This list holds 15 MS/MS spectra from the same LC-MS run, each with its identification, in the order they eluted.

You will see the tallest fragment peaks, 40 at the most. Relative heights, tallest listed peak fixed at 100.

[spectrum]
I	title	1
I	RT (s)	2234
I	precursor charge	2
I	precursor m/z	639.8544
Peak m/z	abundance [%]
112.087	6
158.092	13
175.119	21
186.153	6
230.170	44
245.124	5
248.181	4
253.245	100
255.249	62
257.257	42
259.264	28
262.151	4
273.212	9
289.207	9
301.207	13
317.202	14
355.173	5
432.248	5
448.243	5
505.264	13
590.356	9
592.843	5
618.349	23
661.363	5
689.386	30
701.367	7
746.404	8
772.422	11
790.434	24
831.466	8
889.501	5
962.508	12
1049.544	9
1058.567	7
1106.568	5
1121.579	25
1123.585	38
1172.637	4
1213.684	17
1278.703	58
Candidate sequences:
* [+229.1629]-SMGLATVQSR | 0.99
PTMs: a TMT 6/10/11-plex tag on the N-terminus
Calculated mass: 1277.6965 Da
Precursor error: -1.7 ppm
Matched intensity: 44%
Bonds covered: 9 of 9
Protein's organism: Pisum sativum
Peak assignments: 112.09 = immonium R-NH3, 158.09 = y1-NH3, 175.12 = y1, 230.17 = whole tag, 245.12 = y2-NH3, 262.15 = y2, 289.21 = a1, 317.20 = b1, 448.24 = b2, 505.26 = b3, 590.36 = a4, 618.35 = b4, 661.36 = y6, 689.39 = b5, 772.42 = b6-H2O, 790.43 = b6, 831.47 = y8, 889.50 = b7, 962.51 = y9, 1278.70 = precursor

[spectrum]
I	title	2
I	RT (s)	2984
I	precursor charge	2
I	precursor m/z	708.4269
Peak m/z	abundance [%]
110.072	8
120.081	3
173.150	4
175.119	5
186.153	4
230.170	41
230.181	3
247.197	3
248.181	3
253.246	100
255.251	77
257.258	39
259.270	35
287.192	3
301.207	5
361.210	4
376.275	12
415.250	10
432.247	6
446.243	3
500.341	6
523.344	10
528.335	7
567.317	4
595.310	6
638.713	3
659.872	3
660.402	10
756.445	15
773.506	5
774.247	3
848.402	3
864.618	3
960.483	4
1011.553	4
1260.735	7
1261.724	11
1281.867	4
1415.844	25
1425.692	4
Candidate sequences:
* [+229.1629]-ANLLDHFK[+229.1629] | 0.99
PTMs: a TMT 6/10/11-plex tag on the N-terminus and a TMT 6/10/11-plex tag on K8
Calculated mass: 1414.8338 Da
Precursor error: +3.8 ppm
Matched intensity: 30%
Bonds covered: 6 of 7
Protein's organism: Pisum sativum
Peak assignments: 110.07 = immonium H, 120.08 = immonium F, 230.17 = whole tag, 301.21 = b1, 376.28 = y1, 415.25 = b2, 500.34 = a3, 523.34 = y2, 528.34 = b3, 660.40 = y3, 756.45 = b5, 1415.84 = precursor

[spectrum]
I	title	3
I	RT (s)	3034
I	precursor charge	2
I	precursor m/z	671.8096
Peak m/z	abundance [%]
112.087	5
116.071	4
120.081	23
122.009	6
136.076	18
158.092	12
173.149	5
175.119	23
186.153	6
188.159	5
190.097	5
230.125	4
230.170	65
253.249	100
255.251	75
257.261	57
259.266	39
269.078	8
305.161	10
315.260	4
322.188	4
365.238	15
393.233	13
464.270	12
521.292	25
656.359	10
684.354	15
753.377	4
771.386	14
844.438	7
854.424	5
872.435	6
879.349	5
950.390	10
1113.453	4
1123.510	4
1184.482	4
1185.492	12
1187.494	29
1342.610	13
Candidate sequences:
* [+229.1629]-YAGYSTC[+45.9877]FR | 0.90
Protein's organism: Pisum sativum
Peak assignments: 112.09 = immonium R-NH3, 120.08 = immonium F, 136.08 = immonium Y, 158.09 = y1-NH3, 175.12 = y1, 230.17 = whole tag, 305.16 = y2-NH3, 322.19 = y2, 365.24 = a1, 393.23 = b1, 464.27 = b2, 521.29 = b3, 656.36 = a4, 684.35 = b4, 753.38 = b5-H2O, 771.39 = b5, 844.44 = a6, 854.42 = b6-H2O, 872.44 = b6, 879.35 = y7, 950.39 = y8, 1342.61 = precursor

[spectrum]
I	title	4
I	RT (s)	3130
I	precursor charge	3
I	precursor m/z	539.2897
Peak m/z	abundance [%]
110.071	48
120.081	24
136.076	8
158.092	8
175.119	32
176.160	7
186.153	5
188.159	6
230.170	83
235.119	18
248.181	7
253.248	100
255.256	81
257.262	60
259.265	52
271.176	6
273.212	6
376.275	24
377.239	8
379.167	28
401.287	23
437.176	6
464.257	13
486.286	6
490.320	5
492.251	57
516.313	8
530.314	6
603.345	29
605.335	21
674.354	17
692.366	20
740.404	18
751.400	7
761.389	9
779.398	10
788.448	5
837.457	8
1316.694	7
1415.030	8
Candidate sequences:
* [+229.1629]-C[+45.9877]LISSPHSDLIR | 0.90
Protein's organism: Pisum sativum
Peak assignments: 110.07 = immonium H, 158.09 = y1-NH3, 175.12 = y1, 230.17 = whole tag, 271.18 = y2-NH3, 379.17 = b1, 401.29 = y3, 437.18 = internal PHSD, 464.26 = a2, 492.25 = b2, 516.31 = y4, 603.35 = y5, 605.34 = b3, 674.35 = b4-H2O, 692.37 = b4, 740.40 = y6, 751.40 = a5, 761.39 = b5-H2O, 779.40 = b5, 837.46 = y7

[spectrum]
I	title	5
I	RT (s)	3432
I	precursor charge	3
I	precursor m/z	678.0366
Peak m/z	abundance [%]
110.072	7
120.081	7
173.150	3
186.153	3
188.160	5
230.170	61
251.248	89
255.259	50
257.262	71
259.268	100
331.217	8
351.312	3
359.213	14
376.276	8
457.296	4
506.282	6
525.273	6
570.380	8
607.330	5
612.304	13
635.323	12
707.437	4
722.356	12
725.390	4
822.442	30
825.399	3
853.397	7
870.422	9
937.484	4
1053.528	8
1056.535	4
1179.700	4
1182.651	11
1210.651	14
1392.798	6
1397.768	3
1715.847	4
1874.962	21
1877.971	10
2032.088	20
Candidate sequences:
* [+229.1629]-EFESMK[+229.1629]PLSC[+45.9877]K[+229.1629] | 0.90
Protein's organism: Pisum sativum
Peak assignments: 120.08 = immonium F, 230.17 = whole tag, 331.22 = a1, 359.21 = b1, 376.28 = y1, 506.28 = b2, 525.27 = y2, 607.33 = a3, 612.30 = y3, 635.32 = b3, 722.36 = b4, 725.39 = y4, 822.44 = y5, 825.40 = a5, 853.40 = b5, 1179.70 = y6, 1210.65 = b6, 1397.77 = y8, 2032.09 = precursor

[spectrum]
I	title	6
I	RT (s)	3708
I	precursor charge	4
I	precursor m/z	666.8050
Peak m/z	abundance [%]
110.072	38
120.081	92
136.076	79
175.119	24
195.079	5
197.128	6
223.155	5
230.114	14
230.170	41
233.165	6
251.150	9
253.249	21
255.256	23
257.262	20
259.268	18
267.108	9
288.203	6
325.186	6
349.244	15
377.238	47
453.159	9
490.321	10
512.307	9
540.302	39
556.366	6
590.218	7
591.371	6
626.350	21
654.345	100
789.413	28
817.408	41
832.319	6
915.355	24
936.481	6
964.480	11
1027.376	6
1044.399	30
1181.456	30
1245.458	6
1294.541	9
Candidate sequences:
* [+229.1629]-FYNYFLTQLHEM[+15.9949]QNHC[+45.9877]ER | 0.90
Protein's organism: Pisum sativum
Peak assignments: 110.07 = immonium H, 120.08 = immonium F, 136.08 = immonium Y, 175.12 = y1, 223.16 = internal LH-CO, 230.11 = internal TQ, 230.17 = whole tag, 251.15 = internal LH, 267.11 = internal HE, 349.24 = a1, 377.24 = b1, 453.16 = y3, 512.31 = a2, 540.30 = b2, 590.22 = y4, 626.35 = a3, 654.35 = b3, 789.41 = a4, 817.41 = b4, 832.32 = y6, 915.36 = y7-CH4SO, 936.48 = a5, 964.48 = b5, 1044.40 = y8-CH4SO, 1181.46 = y9-CH4SO, 1245.46 = y9, 1294.54 = y10-CH4SO

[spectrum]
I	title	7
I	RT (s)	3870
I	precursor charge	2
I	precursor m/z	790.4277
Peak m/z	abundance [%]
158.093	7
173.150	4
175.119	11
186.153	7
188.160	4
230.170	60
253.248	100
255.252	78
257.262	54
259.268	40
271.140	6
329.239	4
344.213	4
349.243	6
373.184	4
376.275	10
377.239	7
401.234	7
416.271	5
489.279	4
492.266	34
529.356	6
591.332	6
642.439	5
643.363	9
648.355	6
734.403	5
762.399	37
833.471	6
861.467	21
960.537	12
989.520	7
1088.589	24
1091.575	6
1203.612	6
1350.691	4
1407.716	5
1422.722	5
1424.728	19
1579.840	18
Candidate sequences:
* [+229.1629]-FDVGNVVMVTGGR | 0.99
PTMs: a TMT 6/10/11-plex tag on the N-terminus
Calculated mass: 1578.8391 Da
Precursor error: +1.1 ppm
Matched intensity: 44%
Bonds covered: 9 of 12
Peak assignments: 158.09 = y1-NH3, 175.12 = y1, 230.17 = whole tag, 271.14 = internal VGN, 349.24 = a1, 373.18 = y4-NH3, 377.24 = b1, 489.28 = y5, 492.27 = b2, 591.33 = b3, 648.36 = b4, 734.40 = a5, 762.40 = b5, 833.47 = a6, 861.47 = b6, 960.54 = b7, 989.52 = y10, 1088.59 = y11, 1091.58 = b8, 1203.61 = y12, 1579.84 = precursor

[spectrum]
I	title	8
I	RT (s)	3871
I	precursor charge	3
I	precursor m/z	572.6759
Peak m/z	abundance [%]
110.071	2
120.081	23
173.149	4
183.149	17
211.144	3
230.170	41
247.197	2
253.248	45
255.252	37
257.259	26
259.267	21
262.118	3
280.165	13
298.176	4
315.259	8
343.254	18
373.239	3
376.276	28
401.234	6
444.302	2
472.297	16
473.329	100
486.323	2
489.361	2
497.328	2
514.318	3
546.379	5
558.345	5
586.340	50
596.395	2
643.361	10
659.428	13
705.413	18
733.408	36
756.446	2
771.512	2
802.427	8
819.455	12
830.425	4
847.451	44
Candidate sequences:
* [+229.1629]-IENFNPISVPK[+229.1629] | 0.99
PTMs: a TMT 6/10/11-plex tag on the N-terminus and a TMT 6/10/11-plex tag on K11
Calculated mass: 1715.0024 Da
Precursor error: +2.0 ppm
Matched intensity: 71%
Bonds covered: 8 of 10
Protein's organism: Pisum sativum
Peak assignments: 120.08 = immonium F, 183.15 = internal PI-CO, 211.14 = internal PI, 230.17 = whole tag, 262.12 = internal NF, 280.17 = internal PIS-H2O, 298.18 = internal PIS, 315.26 = a1, 343.25 = b1, 376.28 = y1, 444.30 = a2, 472.30 = b2, 473.33 = y2, 558.35 = a3, 586.34 = b3, 659.43 = y4, 705.41 = a4, 733.41 = b4, 819.46 = a5, 830.43 = b5-NH3, 847.45 = b5

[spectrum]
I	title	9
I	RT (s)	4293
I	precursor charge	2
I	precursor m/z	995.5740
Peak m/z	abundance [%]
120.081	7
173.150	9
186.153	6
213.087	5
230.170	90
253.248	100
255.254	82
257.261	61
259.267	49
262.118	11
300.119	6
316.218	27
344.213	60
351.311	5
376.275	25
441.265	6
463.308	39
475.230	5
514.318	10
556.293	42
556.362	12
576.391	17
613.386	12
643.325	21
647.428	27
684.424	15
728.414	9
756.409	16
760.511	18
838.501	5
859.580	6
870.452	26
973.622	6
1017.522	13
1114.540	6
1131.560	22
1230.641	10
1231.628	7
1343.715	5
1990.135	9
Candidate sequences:
* [+229.1629]-NPDSLNFNVIAISK[+229.1629] | 0.99
PTMs: a TMT 6/10/11-plex tag on the N-terminus and a TMT 6/10/11-plex tag on K14
Calculated mass: 1989.1301 Da
Precursor error: +1.7 ppm
Matched intensity: 59%
Bonds covered: 13 of 13
Protein's organism: Pisum sativum
Peak assignments: 120.08 = immonium F, 213.09 = internal PD, 230.17 = whole tag, 262.12 = internal NF, 300.12 = internal PDS, 316.22 = a1, 344.21 = b1, 376.28 = y1, 441.27 = b2, 463.31 = y2, 475.23 = internal NFNV, 556.29 = b3, 576.39 = y3, 643.33 = b4, 647.43 = y4, 728.41 = a5, 756.41 = b5, 760.51 = y5, 859.58 = y6, 870.45 = b6, 973.62 = y7, 1017.52 = b7, 1114.54 = b8-NH3, 1131.56 = b8, 1230.64 = b9, 1343.72 = b10, 1990.14 = precursor

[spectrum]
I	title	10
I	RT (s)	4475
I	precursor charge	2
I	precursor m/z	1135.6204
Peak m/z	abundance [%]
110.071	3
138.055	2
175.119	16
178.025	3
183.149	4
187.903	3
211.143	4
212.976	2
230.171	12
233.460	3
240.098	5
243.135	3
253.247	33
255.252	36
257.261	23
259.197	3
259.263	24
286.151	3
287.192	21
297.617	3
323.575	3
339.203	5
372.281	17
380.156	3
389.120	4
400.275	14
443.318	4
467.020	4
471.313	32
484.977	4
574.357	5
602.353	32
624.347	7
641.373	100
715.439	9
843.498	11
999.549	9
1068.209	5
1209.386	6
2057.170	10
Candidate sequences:
* [+229.1629]-GIAMLQSSLPSTVDPLQQR | 0.90
PTMs: a TMT 6/10/11-plex tag on the N-terminus
Calculated mass: 2269.2303 Da
Precursor error: -1.8 ppm
Matched intensity: 63%
Bonds covered: 8 of 18
Protein's organism: Pisum sativum
Peak assignments: 175.12 = y1, 183.15 = internal LP-CO, 211.14 = internal LP, 230.17 = whole tag, 259.20 = a1, 286.15 = y2-NH3, 287.19 = b1, 339.20 = internal PLQ, 372.28 = a2, 400.28 = b2, 443.32 = a3, 471.31 = b3, 574.36 = a4, 602.35 = b4, 624.35 = y5-NH3, 641.37 = y5, 715.44 = b5, 843.50 = b6, 999.55 = b8-H2O

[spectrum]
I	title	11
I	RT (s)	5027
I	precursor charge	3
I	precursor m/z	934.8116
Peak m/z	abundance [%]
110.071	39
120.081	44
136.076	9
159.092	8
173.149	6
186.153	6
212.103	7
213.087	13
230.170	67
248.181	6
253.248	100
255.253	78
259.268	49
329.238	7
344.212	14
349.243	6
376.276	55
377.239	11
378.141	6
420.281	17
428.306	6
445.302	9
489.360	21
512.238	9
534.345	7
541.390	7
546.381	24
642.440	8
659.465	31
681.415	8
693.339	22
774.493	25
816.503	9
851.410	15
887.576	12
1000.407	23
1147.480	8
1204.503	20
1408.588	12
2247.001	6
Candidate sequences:
* [+229.1629]-NFSDTGC[+45.9877]FGFGIQEHIDLGIK[+229.1629] | 0.90
Peak assignments: 110.07 = immonium H, 120.08 = immonium F, 230.17 = whole tag, 344.21 = b1, 376.28 = y1, 489.36 = y2, 546.38 = y3, 642.44 = y4-NH3, 659.47 = y4, 693.34 = b4, 774.49 = y5, 851.41 = b6, 887.58 = y6, 1000.41 = b7, 1147.48 = b8, 1204.50 = b9, 1408.59 = b11

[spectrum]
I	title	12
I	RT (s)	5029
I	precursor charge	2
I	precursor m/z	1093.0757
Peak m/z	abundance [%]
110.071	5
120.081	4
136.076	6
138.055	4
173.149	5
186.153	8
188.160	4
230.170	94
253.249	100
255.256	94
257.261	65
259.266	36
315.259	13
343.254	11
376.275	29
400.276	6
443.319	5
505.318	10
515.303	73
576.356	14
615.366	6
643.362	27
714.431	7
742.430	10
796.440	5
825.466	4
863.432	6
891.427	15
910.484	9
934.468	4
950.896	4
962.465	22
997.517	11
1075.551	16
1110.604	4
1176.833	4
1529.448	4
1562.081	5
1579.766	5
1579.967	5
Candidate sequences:
* [+229.1629]-IGDQVC[+45.9877]ALLSGGGYAEK[+229.1629] | 0.90
Protein's organism: Pisum sativum
Peak assignments: 136.08 = immonium Y, 230.17 = whole tag, 315.26 = a1, 343.25 = b1, 376.28 = y1, 400.28 = b2, 505.32 = y2, 515.30 = b3, 576.36 = y3, 615.37 = a4, 643.36 = b4, 714.43 = a5, 742.43 = b5, 796.44 = y5, 863.43 = a6, 891.43 = b6, 910.48 = y7, 934.47 = a7, 962.47 = b7, 997.52 = y8, 1075.55 = b8, 1110.60 = y9

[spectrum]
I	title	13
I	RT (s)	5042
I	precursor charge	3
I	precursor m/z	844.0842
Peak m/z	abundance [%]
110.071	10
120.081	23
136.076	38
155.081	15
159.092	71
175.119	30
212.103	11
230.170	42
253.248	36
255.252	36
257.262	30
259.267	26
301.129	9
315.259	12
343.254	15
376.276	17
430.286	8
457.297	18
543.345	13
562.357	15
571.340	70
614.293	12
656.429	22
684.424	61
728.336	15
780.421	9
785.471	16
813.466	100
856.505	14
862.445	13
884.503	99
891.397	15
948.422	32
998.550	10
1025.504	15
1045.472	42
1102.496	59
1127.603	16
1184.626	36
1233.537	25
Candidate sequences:
* [+229.1629]-INNLEAWGGLMGPGYNYFER | 0.99
PTMs: a TMT 6/10/11-plex tag on the N-terminus
Calculated mass: 2529.2314 Da
Precursor error: -0.2 ppm
Matched intensity: 80%
Bonds covered: 16 of 19
Protein's organism: Pisum sativum
Peak assignments: 120.08 = immonium F, 136.08 = immonium Y, 155.08 = internal GP, 159.09 = immonium W, 175.12 = y1, 212.10 = internal GPG, 230.17 = whole tag, 301.13 = internal WGG, 315.26 = a1, 343.25 = b1, 457.30 = b2, 543.35 = a3, 571.34 = b3, 614.29 = y4, 656.43 = a4, 684.42 = b4, 728.34 = y5, 785.47 = a5, 813.47 = b5, 856.51 = a6, 884.50 = b6, 891.40 = y6, 948.42 = y7, 1045.47 = y8, 1102.50 = y9, 1127.60 = b8, 1184.63 = b9, 1233.54 = y10

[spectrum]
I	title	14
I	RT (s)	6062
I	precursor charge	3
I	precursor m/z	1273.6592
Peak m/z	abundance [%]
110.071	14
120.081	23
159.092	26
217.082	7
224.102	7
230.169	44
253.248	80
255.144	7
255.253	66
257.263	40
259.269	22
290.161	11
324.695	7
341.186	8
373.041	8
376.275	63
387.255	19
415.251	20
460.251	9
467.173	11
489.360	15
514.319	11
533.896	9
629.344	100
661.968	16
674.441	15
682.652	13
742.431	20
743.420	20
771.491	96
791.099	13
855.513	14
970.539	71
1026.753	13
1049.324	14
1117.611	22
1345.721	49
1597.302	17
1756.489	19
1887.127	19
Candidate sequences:
* [+229.1629]-GQVDLLDFIDWTGVEC[+45.9877]LNQSTTHSLPNAIK[+229.1629] | 0.90
Protein's organism: Pisum sativum
Peak assignments: 110.07 = immonium H, 120.08 = immonium F, 159.09 = immonium W, 230.17 = whole tag, 376.28 = y1, 387.26 = a2, 415.25 = b2, 489.36 = y2, 514.32 = b3, 629.34 = b4, 674.44 = y4, 742.43 = b5, 771.49 = y5, 855.51 = b6, 970.54 = b7, 1117.61 = b8, 1345.72 = b10

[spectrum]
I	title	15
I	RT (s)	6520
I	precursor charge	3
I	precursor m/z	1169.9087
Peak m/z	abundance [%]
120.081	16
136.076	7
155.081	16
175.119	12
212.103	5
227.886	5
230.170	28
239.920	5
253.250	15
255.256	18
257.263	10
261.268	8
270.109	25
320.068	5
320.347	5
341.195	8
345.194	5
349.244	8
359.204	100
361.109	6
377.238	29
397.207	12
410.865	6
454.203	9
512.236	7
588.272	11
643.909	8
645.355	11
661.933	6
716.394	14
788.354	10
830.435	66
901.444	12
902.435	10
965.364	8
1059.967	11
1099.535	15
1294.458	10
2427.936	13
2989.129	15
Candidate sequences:
* [+229.1629]-FPGNANPGDYFFGPGLEDLIQQLAENDPSR | 0.90
PTMs: a TMT 6/10/11-plex tag on the N-terminus
Calculated mass: 3506.6946 Da
Precursor error: +2.8 ppm
Matched intensity: 72%
Bonds covered: 10 of 29
Protein's organism: Pisum sativum
Peak assignments: 120.08 = immonium F, 136.08 = immonium Y, 155.08 = internal PG, 175.12 = y1, 212.10 = internal NP, 230.17 = whole tag, 270.11 = internal PGD, 341.20 = y3-H2O, 349.24 = a1, 359.20 = y3, 377.24 = b1, 397.21 = internal PGLE, 454.20 = internal PGNAN, 512.24 = internal PGLED, 588.27 = y5, 645.36 = b4, 716.39 = b5, 788.35 = y7, 830.44 = b6, 901.44 = y8, 1099.54 = b9

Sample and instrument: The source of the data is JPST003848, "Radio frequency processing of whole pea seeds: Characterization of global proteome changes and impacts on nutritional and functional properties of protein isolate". Species: Lathyrus oleraceus subsp. oleraceus. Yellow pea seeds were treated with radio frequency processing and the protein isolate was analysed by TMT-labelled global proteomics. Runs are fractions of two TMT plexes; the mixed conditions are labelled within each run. Experimental condition: material: seed protein isolate. Enzyme: trypsin. Acquisition was done on Q Exactive.